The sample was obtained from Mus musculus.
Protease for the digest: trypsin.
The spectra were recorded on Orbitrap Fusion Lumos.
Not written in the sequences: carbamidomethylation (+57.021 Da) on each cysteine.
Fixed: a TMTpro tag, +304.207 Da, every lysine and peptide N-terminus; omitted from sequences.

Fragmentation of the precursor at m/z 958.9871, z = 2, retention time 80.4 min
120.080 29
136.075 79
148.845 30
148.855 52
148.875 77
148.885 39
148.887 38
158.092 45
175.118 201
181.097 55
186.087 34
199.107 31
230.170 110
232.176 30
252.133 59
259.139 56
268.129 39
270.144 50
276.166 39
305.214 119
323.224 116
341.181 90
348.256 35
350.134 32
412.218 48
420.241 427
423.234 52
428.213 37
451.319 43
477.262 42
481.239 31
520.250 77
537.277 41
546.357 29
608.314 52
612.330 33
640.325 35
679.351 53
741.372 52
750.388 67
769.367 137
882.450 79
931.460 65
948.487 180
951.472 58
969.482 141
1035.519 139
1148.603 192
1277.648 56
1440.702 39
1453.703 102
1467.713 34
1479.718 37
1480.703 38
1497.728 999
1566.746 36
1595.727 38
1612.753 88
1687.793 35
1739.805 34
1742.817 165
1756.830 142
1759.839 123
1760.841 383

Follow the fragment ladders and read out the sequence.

The precursor appears at m/z 958.9871 with charge 2+; its neutral mass is 1915.960 Da.

Reading the y ions from the C-terminus, with water plus a proton (19.018) as the start:
y1 175.118: +156.100 = R
y2 276.166: +101.048 = T
y3 423.234: +147.068 = F
y4 537.277: +114.043 = N
y5 608.314: +71.037 = A
y6 679.351: +71.037 = A
y7 750.388: +71.037 = A
y9 948.487: +198.099 = a gap, perhaps P + T
y10 1035.519: +87.032 = S
y11 1148.603: +113.084 = L/I
y12 1277.648: +129.045 = E
y13 1440.702: +163.054 = Y
y14 1497.728: +57.026 = G
The gap from the last y ion to the whole peptide (MH+) is 419.24, which corresponds to a gap consistent with D, after taking off the terminal +304.21

b series read N-terminus first; origin at a proton (1.007):
b1 420.241: +419.234 = a gap consistent with D, after taking off the terminal +304.21
b2 477.262: +57.021 = G
b3 640.325: +163.063 = Y
b4 769.367: +129.042 = E
b5 882.450: +113.083 = L/I
b6 969.482: +87.032 = S

What the steps support is [419.234 Da]GYELS[198.099 Da]AAANFTR; they leave the rest open. Each L may be isoleucine.

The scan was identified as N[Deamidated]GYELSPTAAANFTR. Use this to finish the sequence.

[TMTpro]-N[Deamidated] accounts for the 419.234 gap (calc. 419.234).
PT accounts for the 198.099 gap (calc. 198.100).
The peptide's calculated mass is 1915.960 Da.

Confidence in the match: 99%
Assignments:
1497.728: y14
420.241: b1
175.118: y1
1148.603: y11
948.487: y9
969.482: b6
1035.519: y10
769.367: b4
305.214: cleaved tag
341.181: internal PTAA
136.075: imm. Y
882.450: b5
520.250: y4-NH3
750.388: y7
931.460: y9-NH3
252.133: internal PTA-H2O
951.472: b6-H2O
1277.648: y12
259.139: y2-NH3
181.097: internal PT-H2O
679.351: y6
423.234: y3
608.314: y5
741.372: a4
270.144: internal PTA
412.218: internal PTAAA
158.092: y1-NH3
477.262: b2
537.277: y4
1440.702: y13
276.166: y2
1480.703: y14-NH3
1479.718: y14-H2O
640.325: b3
186.087: internal AN
612.330: a3
350.134: internal GYE
199.107: internal PT
120.080: imm. F